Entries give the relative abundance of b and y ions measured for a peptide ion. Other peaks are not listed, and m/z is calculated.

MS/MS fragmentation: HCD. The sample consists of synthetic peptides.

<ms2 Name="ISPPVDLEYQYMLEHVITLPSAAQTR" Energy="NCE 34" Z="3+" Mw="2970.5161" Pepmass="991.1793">
<mass_to_charge>175.1190 201.1234 404.2252 475.2623 494.2973 546.2994 609.3243 633.3315 647.3673 730.3842 843.4683 944.5160 979.5118 1057.6000 1061.0435 1125.5648 1156.6685 1182.1068 1239.6204 1289.1545 1293.7274 1337.6809 1422.7699 1535.8540 1666.8945 1829.9579</mass_to_charge>
<intensity>15 8 2 2 2 2 2 5 5 93 27 54 2 100 5 5 34 4 6 3 22 8 9 5 5 3</intensity>
<ion>"y1" "b2" "y3" "y4" "b5" "y5" "b6" "y6" "y12++" "y7" "y8" "y9" "y17++" "y10" "y18++" "y19++" "y11" "y20++" "y21++" "y22++" "y12" "y23++" "y13" "y14" "y15" "y16"</ion>
</ms2>

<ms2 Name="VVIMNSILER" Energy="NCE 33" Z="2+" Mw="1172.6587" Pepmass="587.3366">
<mass_to_charge>175.1190 199.1441 304.1616 312.2282 417.2456 443.2686 530.3297 617.3617 731.4046 862.4451 975.5292 1074.5975</mass_to_charge>
<intensity>16 47 4 10 9 1 7 21 55 80 100 7</intensity>
<ion>"y1" "b2" "y2" "b3" "y3" "b4" "y4" "y5" "y6" "y7" "y8" "y9"</ion>
</ms2>

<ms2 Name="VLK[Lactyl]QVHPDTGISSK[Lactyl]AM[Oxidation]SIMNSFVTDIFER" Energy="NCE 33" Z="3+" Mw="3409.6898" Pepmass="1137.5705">
<mass_to_charge>175.1190 213.1598 304.1616 413.2758 451.2299 541.3344 564.3140 640.4028 679.3409 777.4617 989.5414 1147.6106 1260.6947 1347.7267 1434.7587 1558.7570 1634.8748 1705.9119</mass_to_charge>
<intensity>68 9 38 33 100 24 89 25 45 99 28 18 58 28 37 21 30 27</intensity>
<ion>"y1" "b2" "y2" "b3" "y3" "b4" "y4" "b5" "y5" "b6" "b8" "b10" "b11" "b12" "b13" "y13" "b14" "b15"</ion>
</ms2>

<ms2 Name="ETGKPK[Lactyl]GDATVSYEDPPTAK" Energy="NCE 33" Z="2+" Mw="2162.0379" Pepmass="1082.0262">
<mass_to_charge>218.1499 319.1976 416.2504 513.2667 513.3031 713.3828 874.4047 874.4229 920.4360 1007.4680 1450.6697 1650.7494 1747.8385</mass_to_charge>
<intensity>3 3 12 3 100 2 5 5 5 5 4 14 8</intensity>
<ion>"y2" "y3" "y4" "b5" "y5" "b6" "b16++" "y16++" "y8" "y9" "y14" "b15" "y16"</ion>
</ms2>

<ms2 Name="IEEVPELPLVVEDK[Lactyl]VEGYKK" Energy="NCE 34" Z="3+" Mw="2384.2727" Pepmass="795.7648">
<mass_to_charge>147.1128 243.1339 275.2078 372.1765 438.2711 471.2449 495.2926 519.7769 568.2977 624.3351 633.8325 683.3666 697.3403 723.4036 739.9087 788.4351 810.4244 844.9771 909.4984 923.5197 958.0248 1007.5590 1020.5612 1038.5466 1167.5892 1266.6576 1347.7406 1365.7261 1478.8101 1575.8628 1688.9469 1817.9895 1915.0422</mass_to_charge>
<intensity>9 100 7 71 8 6 13 1 2 10 1 2 2 6 2 36 2 16 1 15 19 1 2 14 28 48 2 22 8 67 4 1 2</intensity>
<ion>"y1" "b2" "y2" "b3" "y3" "b4" "y4" "y8++" "b5" "y5" "y10++" "y11++" "b6" "y6" "y12++" "y13++" "b7" "y14++" "y15++" "y7" "y16++" "y17++" "b9" "y8" "y9" "y10" "b12" "y11" "y12" "y13" "y14" "y15" "y16"</ion>
</ms2>

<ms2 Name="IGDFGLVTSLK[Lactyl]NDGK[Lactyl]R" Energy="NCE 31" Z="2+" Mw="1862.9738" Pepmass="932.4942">
<mass_to_charge>171.1128 175.1190 286.1397 432.2565 433.2082 490.2296 547.2834 603.3137 631.3409 661.3264 687.8830 702.3821 716.3937 803.4298 861.4424 890.4618 974.5266 1061.5586 1162.6062 1203.6620 1261.6747 1317.7048 1374.7587 1431.7802 1578.8486 1750.8970</mass_to_charge>
<intensity>10 21 31 41 9 43 7 16 1 17 1 3 1 5 27 2 16 42 100 1 63 1 11 16 1 1</intensity>
<ion>"b2" "y1" "b3" "y3" "b4" "b5" "y4" "b6" "y10++" "y5" "y11++" "b7" "y12++" "b8" "y6" "b9" "y7" "y8" "y9" "b11" "y10" "b12" "y11" "y12" "y13" "y15"</ion>
</ms2>

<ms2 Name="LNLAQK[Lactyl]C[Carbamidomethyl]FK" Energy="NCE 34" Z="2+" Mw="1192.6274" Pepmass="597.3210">
<mass_to_charge>147.1128 228.1343 294.1812 341.2183 412.2554 654.3279</mass_to_charge>
<intensity>33 100 12 23 4 18</intensity>
<ion>"y1" "b2" "y2" "b3" "b4" "y4"</ion>
</ms2>

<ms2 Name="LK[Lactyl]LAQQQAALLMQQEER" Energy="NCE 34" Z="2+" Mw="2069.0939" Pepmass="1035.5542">
<mass_to_charge>175.1190 304.1616 314.2074 427.2915 433.2041 498.3286 561.2627 626.3872 689.3213 754.4457 820.3618 882.5043 933.4459 953.5414 1024.5786 1046.5299 1117.5670 1188.6041 1316.6627 1444.7213 1572.7799 1643.8170 1756.9010</mass_to_charge>
<intensity>28 14 100 47 11 13 10 8 24 4 46 3 55 3 3 39 53 59 53 48 29 37 19</intensity>
<ion>"y1" "y2" "b2" "b3" "y3" "b4" "y4" "b5" "y5" "b6" "y6" "b7" "y7" "b8" "b9" "y8" "y9" "y10" "y11" "y12" "y13" "y14" "y15"</ion>
</ms2>

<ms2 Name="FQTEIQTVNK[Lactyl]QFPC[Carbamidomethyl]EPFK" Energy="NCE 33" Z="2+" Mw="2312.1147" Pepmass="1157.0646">
<mass_to_charge>147.1128 276.1343 294.1812 377.1819 391.2340</mass_to_charge>
<intensity>90 91 60 32 100</intensity>
<ion>"y1" "b2" "y2" "b3" "y3"</ion>
</ms2>

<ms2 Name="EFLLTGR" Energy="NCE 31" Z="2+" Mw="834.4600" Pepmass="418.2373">
<mass_to_charge>175.1190 223.6397 232.1404 277.1183 280.1818 333.1881 353.7159 390.2024 446.2722 559.3562 604.3341 661.3555 706.4246</mass_to_charge>
<intensity>24 4 27 22 2 100 1 3 96 59 1 1 3</intensity>
<ion>"y1" "y4++" "y2" "b2" "y5++" "y3" "y6++" "b3" "y4" "y5" "b5" "b6" "y6"</ion>
</ms2>

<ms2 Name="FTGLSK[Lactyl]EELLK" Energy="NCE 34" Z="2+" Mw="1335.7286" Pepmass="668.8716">
<mass_to_charge>147.1128 249.1234 260.1969 306.1448 373.2809 416.2448 419.2289 459.7608 502.3235 516.3028 595.3373 631.3661 831.4822 835.4196 918.5142 964.4622 1031.5983 1088.6198 1189.6675</mass_to_charge>
<intensity>22 29 14 17 11 2 2 10 19 4 4 25 28 1 99 2 14 100 26</intensity>
<ion>"y1" "b2" "y2" "b3" "y3" "y6++" "b4" "y7++" "y4" "y8++" "y10++" "y5" "y6" "b7" "y7" "b8" "y8" "y9" "y10"</ion>
</ms2>

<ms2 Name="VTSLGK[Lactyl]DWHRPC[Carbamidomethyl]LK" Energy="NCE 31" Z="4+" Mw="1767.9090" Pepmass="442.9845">
<mass_to_charge>147.1128 201.1234 260.1969 366.1856 387.2056 401.2395 420.2275 456.8996 458.2609 480.2453 684.8457 810.4403 1111.5465</mass_to_charge>
<intensity>46 100 14 6 4 1 1 6 4 3 45 1 1</intensity>
<ion>"y1" "b2" "y2" "b9+++" "b7++" "b4" "y3" "y10+++" "b5" "b8++" "y10++" "y6" "y8"</ion>
</ms2>

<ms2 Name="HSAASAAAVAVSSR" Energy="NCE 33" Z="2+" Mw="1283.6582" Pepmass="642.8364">
<mass_to_charge>175.1190 225.0982 296.1353 349.1830 367.1725 383.6957 448.2514 454.2045 519.2885 525.2416 596.2787 618.3569 667.3158 689.3940 760.4312 766.3842 831.4683 837.4213 918.5003 989.5374 1060.5746 1147.6066</mass_to_charge>
<intensity>11 95 19 5 19 4 9 7 9 6 7 8 6 18 25 4 22 4 55 49 97 100</intensity>
<ion>"y1" "b2" "b3" "y3" "b4" "b9++" "y4" "b5" "y5" "b6" "b7" "y6" "b8" "y7" "y8" "b9" "y9" "b10" "y10" "y11" "y12" "y13"</ion>
</ms2>